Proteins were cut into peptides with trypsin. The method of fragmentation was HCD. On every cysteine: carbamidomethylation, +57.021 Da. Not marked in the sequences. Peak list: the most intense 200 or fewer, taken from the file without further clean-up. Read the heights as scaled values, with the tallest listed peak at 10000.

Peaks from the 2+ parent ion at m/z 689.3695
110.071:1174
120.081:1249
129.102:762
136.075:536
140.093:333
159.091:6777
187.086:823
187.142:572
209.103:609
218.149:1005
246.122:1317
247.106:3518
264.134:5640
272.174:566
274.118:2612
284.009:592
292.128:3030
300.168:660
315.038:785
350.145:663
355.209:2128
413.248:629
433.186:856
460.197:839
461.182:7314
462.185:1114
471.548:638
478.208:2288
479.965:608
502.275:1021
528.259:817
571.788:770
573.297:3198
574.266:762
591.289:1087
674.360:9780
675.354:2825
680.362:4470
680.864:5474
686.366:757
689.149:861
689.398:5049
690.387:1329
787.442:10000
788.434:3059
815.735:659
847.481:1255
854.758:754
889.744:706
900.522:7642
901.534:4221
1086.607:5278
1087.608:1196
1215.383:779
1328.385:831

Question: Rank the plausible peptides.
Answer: {"QYWLITAFHAK": "confident, 99%"}

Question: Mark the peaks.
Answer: 110.07 = imm H, 120.08 = imm F, 129.10 = y1-H2O+, 136.08 = imm Y, 159.09 = imm W, 209.10 = internal HA, 218.15 = y2+, 264.13 = a2+, 272.17 = internal WL-CO, 274.12 = b2-H2O+, 292.13 = b2+, 300.17 = internal WL, 350.15 = internal YW, 355.21 = y3+, 460.20 = b3-H2O+, 461.18 = b3-NH3+, 462.19 = b3-NH3+ 13C, 478.21 = b3+, 502.28 = y4+, 571.79 = b9-H2O++, 574.27 = b4-NH3+, 591.29 = b4+, 674.36 = y6+, 680.36 = precursor-H2O++, 680.86 = precursor-H2O++ 13C, 686.37 = b5-H2O+, 787.44 = y7+, 900.52 = y8+, 1086.61 = y9+, 1087.61 = y9+ 13C

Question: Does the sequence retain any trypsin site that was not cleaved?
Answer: No missed cleavages.